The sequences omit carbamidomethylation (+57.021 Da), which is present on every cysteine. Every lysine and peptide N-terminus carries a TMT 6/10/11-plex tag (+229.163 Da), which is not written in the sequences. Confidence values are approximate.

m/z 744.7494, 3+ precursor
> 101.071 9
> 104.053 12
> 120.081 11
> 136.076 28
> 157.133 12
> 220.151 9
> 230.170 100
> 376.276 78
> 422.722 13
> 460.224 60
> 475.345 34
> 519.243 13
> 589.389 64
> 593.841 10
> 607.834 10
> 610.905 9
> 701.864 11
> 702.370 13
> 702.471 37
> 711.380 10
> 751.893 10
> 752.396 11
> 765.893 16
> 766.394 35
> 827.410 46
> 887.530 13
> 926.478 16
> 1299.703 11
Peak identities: 230.170 [whole tag]; 376.276 [y1]; 589.389 [y3]; 460.224 [b2]; 827.410 [b5-NH3]; 702.471 [y4]; 475.345 [y2]; 765.893 [b12++]; 926.478 [b6-NH3]; 422.722 [b5++]; 702.370 [b11++ isotope]; 104.053 [imm. M]; 701.864 [b11++]; 607.834 [b9++]; 101.071 [imm. Q]
Potential peptides:
- DDLRDVLASMGQLNVK: very strong, 99%
PTMs: only the fixed ones | Theoretical neutral mass: 2231.2349 Da | Share of listed intensity explained: 74% | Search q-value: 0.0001 | Protein match: Myosin regulatory light chain 2, skeletal muscle isoform A (mylpfa, O93409) | Location: 49-64 | Taxon: Danio rerio

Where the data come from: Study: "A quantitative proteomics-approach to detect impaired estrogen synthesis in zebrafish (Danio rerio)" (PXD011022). This sample is of Danio rerio origin. The sample: material: liver; time: 21 days exposure. Proteins were proteolysed with trypsin. The mass spectrometer used for acquisition was Q Exactive.